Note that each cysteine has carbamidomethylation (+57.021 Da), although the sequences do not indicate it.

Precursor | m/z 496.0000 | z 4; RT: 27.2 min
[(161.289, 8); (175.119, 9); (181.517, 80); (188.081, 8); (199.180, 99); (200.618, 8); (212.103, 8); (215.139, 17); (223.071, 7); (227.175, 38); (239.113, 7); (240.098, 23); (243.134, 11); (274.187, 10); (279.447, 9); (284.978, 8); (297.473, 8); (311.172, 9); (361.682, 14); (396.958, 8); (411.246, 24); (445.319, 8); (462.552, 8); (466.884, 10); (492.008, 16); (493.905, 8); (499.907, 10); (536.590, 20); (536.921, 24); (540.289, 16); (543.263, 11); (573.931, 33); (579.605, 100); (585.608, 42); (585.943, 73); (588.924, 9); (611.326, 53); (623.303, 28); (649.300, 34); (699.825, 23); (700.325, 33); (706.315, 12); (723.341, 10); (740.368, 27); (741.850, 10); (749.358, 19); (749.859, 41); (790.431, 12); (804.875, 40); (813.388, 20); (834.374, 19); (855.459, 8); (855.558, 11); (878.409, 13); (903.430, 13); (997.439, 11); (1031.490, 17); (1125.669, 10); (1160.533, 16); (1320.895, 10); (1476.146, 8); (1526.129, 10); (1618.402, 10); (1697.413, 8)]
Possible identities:
1) LLEQVTHEQYEAEHVR 0.99
Error: +0.4 ppm; Explained intensity: 54%; Backbone bonds with an ion: 15 of 15; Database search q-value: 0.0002; Protein match: AAA+ ATPase domain-containing protein (CHLRE_06g265950v5, A0A2K3DN16); Residues: 3366-3381; Protein's organism: Chlamydomonas reinhardtii; Neutral mass: 1979.971 Da
Explained peaks: 175.119 y1+, 199.180 a2+, 215.139 internal LE-CO, 227.175 b2+, 239.113 internal TH, 243.134 internal LE, 274.187 y2+, 361.682 y6-H2O++, 411.246 y3+, 466.884 y11+++, 499.907 y12+++, 540.289 y4+, 585.608 y14+++, 585.943 y14+++ iso1, 611.326 y5+, 623.303 y15+++, 649.300 y10++, 699.825 y11++, 700.325 y11++ iso1, 723.341 y6-NH3+, 740.368 y6+, 749.358 y12++, 804.875 y13-NH3++, 813.388 y13++, 903.430 y7+, 1031.490 y8+, 1160.533 y9+

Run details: The sample was sourced from Chlamydomonas reinhardtii. Recorded for this sample: strain: CC-4422 (dhc1b-3, mt+); genotype: dhc1b-3 temperature-sensitive dynein-2 heavy chain mutant; material: cilia; treatment: 34 °C for 10 hours, in situ DSSO cross-linking; medium: Tris-acetate-phosphate (TAP); extract: DSSO cross-linked peptides, size exclusion chromatography fraction; fraction: SEC C4. Digested with trypsin. Run on Orbitrap Eclipse.